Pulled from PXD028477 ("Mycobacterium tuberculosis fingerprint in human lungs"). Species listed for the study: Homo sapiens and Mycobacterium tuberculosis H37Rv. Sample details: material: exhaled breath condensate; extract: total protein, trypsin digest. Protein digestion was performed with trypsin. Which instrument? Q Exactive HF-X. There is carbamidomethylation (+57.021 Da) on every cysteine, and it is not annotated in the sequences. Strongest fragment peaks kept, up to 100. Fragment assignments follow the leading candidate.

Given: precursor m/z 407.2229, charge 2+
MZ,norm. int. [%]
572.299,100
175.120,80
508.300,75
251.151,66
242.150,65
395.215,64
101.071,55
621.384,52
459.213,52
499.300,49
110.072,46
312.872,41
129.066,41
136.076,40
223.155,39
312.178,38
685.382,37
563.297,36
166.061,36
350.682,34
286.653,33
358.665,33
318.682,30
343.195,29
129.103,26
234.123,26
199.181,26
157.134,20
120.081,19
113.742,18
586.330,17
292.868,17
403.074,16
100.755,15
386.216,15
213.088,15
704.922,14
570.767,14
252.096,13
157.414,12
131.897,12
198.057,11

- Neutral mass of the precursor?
  In daltons, 812.431, from (m/z − 1.00728) × 2.

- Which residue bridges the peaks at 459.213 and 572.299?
  The gap comes to 113.086. The residue that fits is leucine or isoleucine (L/I), residue mass 113.084.

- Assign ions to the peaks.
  {"y4": 572.299, "y1": 175.120, "y4-CH4SO": 508.300, "b3": 242.150, "y3-CH4SO": 395.215, "a2": 101.071, "y5-CH4SO": 621.384, "y3": 459.213, "immonium H": 110.072, "b2": 129.066, "y2": 312.178, "y5": 685.382, "y4++": 286.653, "y5++": 343.195}

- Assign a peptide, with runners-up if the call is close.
  GALLM[Oxidation]HR, probability 99%

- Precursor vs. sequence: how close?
  The deviation from the calculated m/z of 407.2236 is -1.8 ppm.

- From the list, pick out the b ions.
  b2 and b3.

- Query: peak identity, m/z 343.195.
  m/z 343.195 represents y5++, namely the last 5 residues (LLMHR), charge 2+.